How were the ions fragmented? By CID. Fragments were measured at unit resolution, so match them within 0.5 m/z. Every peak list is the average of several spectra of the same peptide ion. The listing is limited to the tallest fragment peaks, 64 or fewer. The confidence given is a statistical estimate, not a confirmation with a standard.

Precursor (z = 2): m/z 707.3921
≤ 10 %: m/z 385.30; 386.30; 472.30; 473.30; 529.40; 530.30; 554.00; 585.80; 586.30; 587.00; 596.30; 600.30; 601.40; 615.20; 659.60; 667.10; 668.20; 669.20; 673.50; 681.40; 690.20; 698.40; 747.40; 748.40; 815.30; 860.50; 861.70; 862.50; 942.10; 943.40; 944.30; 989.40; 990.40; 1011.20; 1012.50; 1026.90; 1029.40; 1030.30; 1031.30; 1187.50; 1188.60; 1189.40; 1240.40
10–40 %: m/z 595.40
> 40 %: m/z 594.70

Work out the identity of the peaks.
385.30	y3+
472.30	y4+
473.30	y4+ 13C
529.40	y5+
585.80	y11-H2O++ or y11-NH3++
594.70	y11++
600.30	y6+
601.40	y6+ 13C
860.50	y8+
1029.40	b10+
1187.50	y11+

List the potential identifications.
LLPTEIM(+15.99)AGSPIR (99%)

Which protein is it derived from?
Cell division protein FtsP (ftsP, P26648), residues 340 to 352.

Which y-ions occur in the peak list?
y3, y4, y5, y6, y8 and y11.

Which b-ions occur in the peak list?
b10.

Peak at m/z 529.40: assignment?
Ion: y5+. m/z: 529.40. Corresponds to the last 5 residues (GSPIR), charge 1+.